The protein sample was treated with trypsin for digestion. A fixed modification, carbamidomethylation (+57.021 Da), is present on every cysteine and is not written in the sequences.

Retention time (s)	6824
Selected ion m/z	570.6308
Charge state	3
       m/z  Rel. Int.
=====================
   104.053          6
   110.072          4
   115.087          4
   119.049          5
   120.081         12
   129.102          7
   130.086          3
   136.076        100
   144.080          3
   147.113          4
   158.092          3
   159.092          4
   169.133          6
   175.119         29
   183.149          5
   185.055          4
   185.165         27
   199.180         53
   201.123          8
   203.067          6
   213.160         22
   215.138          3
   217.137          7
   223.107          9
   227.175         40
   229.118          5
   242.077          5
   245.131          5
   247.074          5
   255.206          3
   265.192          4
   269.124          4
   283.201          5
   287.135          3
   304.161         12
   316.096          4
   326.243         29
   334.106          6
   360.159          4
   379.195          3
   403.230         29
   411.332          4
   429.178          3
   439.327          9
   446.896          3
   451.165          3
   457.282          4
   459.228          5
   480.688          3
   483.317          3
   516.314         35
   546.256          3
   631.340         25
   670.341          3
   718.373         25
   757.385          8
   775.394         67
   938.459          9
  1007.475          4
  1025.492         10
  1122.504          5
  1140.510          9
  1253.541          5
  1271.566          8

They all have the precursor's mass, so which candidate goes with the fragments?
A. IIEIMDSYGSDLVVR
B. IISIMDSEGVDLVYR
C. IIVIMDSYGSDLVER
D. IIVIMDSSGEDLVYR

Selected: C, IIVIMDSYGSDLVER. Matched ions (b and y): 2 for A, 2 for B, 14 for C and 8 for D.

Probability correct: 99%
Fragment annotation:
* 175.119 = y1+ +R
* 304.161 = y2+ +E
* 403.230 = y3+ +V
* 516.314 = y4+ +L
* 631.340 = y5+ +D
* 718.373 = y6+ +S
* 775.394 = y7+ +G
* 938.459 = y8+ +Y
* 1025.492 = y9+ +S
* 1140.510 = y10+ +D
* 1271.566 = y11+ +M
* 227.175 = b2+ +II
* 326.243 = b3+ +V
* 439.327 = b4+ +I
* 158.092 = y1-NH3+
* 287.135 = y2-NH3+
* 757.385 = y7-H2O+
* 379.195 = y7-H2O++
* 1007.475 = y9-H2O+
* 1122.504 = y10-H2O+
* 1253.541 = y11-H2O+
* 199.180 = a2+
* 411.332 = a4+
* 185.055 = int. DS-H2O
* 185.165 = int. IV-CO
* 201.123 = int. DL-CO
* 203.067 = int. DS
* 213.160 = int. IV
* 217.137 = int. IM-CO
* 229.118 = int. DL
* 245.131 = int. IM
* 247.074 = int. MD
* 316.096 = int. MDS-H2O
* 334.106 = int. MDS
* 360.159 = int. IMD
* 457.282 = int. IVIM
* 459.228 = int. VIMD
* 104.053 = imm M
* 136.076 = imm Y